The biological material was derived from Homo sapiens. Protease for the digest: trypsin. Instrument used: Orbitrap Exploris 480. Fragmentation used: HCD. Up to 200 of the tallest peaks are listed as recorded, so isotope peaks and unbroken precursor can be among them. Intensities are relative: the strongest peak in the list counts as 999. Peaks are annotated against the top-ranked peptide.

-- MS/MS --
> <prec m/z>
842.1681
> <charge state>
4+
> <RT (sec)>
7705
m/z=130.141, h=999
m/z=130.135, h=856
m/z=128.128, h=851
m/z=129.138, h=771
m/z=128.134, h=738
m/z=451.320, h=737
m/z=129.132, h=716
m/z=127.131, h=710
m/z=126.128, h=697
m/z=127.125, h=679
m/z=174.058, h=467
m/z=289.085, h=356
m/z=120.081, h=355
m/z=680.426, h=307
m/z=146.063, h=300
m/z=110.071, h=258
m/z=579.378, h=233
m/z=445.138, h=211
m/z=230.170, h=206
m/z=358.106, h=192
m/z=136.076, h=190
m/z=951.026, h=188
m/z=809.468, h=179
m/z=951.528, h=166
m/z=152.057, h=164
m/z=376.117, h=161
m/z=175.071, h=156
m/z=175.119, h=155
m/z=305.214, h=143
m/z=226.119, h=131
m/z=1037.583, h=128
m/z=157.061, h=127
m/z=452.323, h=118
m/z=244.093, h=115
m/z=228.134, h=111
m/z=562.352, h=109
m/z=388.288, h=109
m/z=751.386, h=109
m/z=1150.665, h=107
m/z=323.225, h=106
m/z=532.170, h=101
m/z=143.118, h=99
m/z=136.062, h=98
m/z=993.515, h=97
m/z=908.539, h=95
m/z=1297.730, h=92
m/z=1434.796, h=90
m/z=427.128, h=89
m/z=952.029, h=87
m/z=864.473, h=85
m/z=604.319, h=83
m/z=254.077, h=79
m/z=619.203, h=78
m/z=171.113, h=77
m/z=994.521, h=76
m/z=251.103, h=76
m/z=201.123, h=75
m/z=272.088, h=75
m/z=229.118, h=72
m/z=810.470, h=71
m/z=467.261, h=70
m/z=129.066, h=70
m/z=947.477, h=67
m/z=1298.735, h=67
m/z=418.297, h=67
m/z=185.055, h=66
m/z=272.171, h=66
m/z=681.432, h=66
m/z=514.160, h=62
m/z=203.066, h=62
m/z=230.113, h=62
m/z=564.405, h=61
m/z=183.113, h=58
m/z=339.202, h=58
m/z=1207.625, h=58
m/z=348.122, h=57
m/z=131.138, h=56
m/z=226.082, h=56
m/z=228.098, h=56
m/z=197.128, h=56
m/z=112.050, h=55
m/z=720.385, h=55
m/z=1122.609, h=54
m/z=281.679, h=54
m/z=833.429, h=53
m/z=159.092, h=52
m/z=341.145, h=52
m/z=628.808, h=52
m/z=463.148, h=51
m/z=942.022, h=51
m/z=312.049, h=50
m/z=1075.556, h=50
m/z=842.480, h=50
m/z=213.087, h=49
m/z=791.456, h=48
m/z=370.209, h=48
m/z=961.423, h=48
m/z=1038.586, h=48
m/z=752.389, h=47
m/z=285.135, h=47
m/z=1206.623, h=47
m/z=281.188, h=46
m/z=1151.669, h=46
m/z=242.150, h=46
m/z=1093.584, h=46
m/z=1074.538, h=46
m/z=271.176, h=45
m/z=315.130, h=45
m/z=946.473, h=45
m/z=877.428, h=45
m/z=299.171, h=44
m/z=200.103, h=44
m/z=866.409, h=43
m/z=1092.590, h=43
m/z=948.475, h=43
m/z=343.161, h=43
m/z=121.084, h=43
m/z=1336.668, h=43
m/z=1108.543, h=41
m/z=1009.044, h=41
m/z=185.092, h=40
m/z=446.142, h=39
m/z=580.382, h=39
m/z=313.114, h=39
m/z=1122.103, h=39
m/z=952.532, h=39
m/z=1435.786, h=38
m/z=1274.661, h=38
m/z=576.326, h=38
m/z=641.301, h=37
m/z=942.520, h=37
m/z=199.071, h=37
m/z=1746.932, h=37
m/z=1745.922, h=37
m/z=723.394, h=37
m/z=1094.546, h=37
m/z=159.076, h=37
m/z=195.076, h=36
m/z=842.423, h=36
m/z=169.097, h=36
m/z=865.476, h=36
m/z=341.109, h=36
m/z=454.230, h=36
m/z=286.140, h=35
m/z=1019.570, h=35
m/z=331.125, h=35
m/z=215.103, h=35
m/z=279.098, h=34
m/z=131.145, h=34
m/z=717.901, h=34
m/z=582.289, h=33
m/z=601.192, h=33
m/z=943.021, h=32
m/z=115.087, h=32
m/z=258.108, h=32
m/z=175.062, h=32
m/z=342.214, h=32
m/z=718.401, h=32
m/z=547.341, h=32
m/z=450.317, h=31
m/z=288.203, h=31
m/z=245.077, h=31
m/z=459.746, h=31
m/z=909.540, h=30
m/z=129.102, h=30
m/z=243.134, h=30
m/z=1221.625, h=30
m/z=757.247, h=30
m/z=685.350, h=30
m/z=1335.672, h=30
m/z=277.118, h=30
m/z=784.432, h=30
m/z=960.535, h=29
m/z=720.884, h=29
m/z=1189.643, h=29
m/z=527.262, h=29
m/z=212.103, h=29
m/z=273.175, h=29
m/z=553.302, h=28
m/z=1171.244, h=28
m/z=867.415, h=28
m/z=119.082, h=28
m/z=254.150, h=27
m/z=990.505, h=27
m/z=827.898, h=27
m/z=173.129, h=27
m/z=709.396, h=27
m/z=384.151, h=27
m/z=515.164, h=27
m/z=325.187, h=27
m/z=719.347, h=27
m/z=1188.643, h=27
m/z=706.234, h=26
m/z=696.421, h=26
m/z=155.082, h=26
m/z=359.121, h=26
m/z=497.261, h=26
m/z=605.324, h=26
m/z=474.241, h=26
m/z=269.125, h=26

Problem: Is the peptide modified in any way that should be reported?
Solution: Yes, the peptide carries acetylation on the N-terminus and a TMTpro tag on K29.

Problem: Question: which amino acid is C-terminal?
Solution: Lysine, i.e. K.

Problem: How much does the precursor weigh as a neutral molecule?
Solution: Applying (m/z − 1.00728) × 4 yields 3364.643 Da.

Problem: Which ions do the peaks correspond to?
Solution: 451.320 y1+ +K(tmtpro), 579.378 y2+ +Q, 680.426 y3+ +T, 809.468 y4+ +E, 908.539 y5+ +V, 1037.583 y6+ +E, 1150.665 y7+ +I, 1297.730 y8+ +F, 1434.796 y9+ +H, 717.901 y9++, 951.026 y13++, 1093.584 y16++ +AVD, 1122.103 y17++ +G, 174.058 b1+ +(ac)-M, 289.085 b2+ +D, 376.117 b3+ +S, 463.148 b4+ +S, 562.352 y2-NH3+, 281.679 y2-NH3++, 791.456 y4-H2O+, 1019.570 y6-H2O+, 942.022 y13-H2O++, 358.106 b3-H2O+, 445.138 b4-H2O+, 532.170 b5-H2O+, 619.203 b6-H2O+, 706.234 b7-H2O+, 146.063 a1+, 348.122 a3+, 129.066 int. AG, 143.118 int. GL-CO, 157.061 int. SS-H2O, 159.076 int. SA, 171.113 int. GL, 175.071 int. SS, 185.055 int. DS-H2O, 185.092 int. DP-CO, 200.103 int. AAG, 201.123 int. EV-CO, 203.066 int. DS, 212.103 int. TQ-H2O, 213.087 int. DP, 215.103 int. VD, 226.119 int. PQ, 228.134 int. GLG, 229.118 int. EV, 230.113 int. TQ, 242.150 int. QL, 243.134 int. IE, 285.135 int. HF, 286.140 int. AVD, 299.171 int. AGLG, 339.202 int. PQL, 341.145 int. DPQ, 343.161 int. GAVD, 370.209 int. QLQ, 454.230 int. DPQL, 467.261 int. PQLQ, 527.262 int. HFIE, 604.319 int. PQLQH, 751.386 int. PQLQHF, 110.071 imm H, 120.081 imm F, 305.214 whole tag, 126.128 reporter ion, 127.125 reporter ion, 127.131 reporter ion, 128.128 reporter ion, 128.134 reporter ion, 129.132 reporter ion, 129.138 reporter ion, 130.135 reporter ion, 130.141 reporter ion, 131.138 reporter ion, 131.145 reporter ion, 121.084 imm F 13C, 175.062 b1+ 13C, 446.142 b4-H2O+ 13C, 452.323 y1+ 13C, 580.382 y2+ 13C, 605.324 int. PQLQH 13C, 681.432 y3+ 13C, 718.401 y9++ 13C, 752.389 int. PQLQHF 13C, 810.470 y4+ 13C, 909.540 y5+ 13C, 942.520 y13-H2O++ 13C, 943.021 y13-H2O++ 13C2, 951.528 y13++ 13C, 952.029 y13++ 13C2, 952.532 y13++ 13C3, 1038.586 y6+ 13C, 1122.609 y17++ 13C, 1151.669 y7+ 13C, 1298.735 y8+ 13C

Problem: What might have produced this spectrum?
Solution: {"(ac)-MDSSSSSSAAGLGAVDPQLQHFIEVETQK(tmtpro)": "99%"}

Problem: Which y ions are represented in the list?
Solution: y1, y2, y3, y4, y5, y6, y7, y8, y9, y13, y16 and y17.